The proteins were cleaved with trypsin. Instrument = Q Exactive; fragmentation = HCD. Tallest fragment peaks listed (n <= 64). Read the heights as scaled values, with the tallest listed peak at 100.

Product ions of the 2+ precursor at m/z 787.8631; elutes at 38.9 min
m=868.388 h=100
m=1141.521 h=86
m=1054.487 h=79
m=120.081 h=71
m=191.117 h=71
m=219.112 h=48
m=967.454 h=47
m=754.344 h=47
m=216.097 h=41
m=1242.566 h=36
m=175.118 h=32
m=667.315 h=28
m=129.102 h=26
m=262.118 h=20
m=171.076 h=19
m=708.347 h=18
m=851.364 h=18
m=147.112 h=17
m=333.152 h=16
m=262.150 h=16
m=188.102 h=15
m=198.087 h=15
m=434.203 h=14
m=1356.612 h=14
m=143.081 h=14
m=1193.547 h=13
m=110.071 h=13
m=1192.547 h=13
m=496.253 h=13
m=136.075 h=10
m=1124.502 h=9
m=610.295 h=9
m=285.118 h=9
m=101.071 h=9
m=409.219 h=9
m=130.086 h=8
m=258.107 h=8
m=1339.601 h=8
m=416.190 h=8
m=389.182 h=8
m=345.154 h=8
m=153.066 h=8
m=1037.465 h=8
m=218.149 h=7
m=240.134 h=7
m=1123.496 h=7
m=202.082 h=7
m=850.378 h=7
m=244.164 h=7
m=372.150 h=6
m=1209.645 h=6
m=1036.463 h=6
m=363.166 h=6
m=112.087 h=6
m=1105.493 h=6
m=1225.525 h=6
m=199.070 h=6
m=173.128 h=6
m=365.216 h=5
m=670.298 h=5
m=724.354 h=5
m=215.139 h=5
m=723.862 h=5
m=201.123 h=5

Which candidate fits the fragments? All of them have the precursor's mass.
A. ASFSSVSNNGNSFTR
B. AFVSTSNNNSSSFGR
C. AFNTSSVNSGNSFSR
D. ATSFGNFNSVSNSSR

Option C, AFNTSSVNSGNSFSR.

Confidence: almost certain
Fragment ions: [(175.12, "y1"), (262.15, "y2"), (409.22, "y3"), (496.25, "y4"), (610.30, "y5"), (667.32, "y6"), (754.34, "y7"), (868.39, "y8"), (967.45, "y9"), (1054.49, "y10"), (1141.52, "y11"), (1242.57, "y12"), (1356.61, "y13"), (219.11, "b2"), (333.15, "b3"), (434.20, "b4"), (850.38, "y8-H2O"), (851.36, "y8-NH3"), (1037.47, "y10-NH3"), (1124.50, "y11-NH3"), (670.30, "y13-NH3++"), (416.19, "b4-H2O"), (191.12, "a2"), (188.10, "NT-CO internal"), (198.09, "NT-H2O internal"), (202.08, "NS internal"), (216.10, "NT internal"), (262.12, "FN internal"), (345.15, "FNT-H2O internal"), (363.17, "FNT internal"), (112.09, "immonium R-NH3"), (120.08, "immonium F")]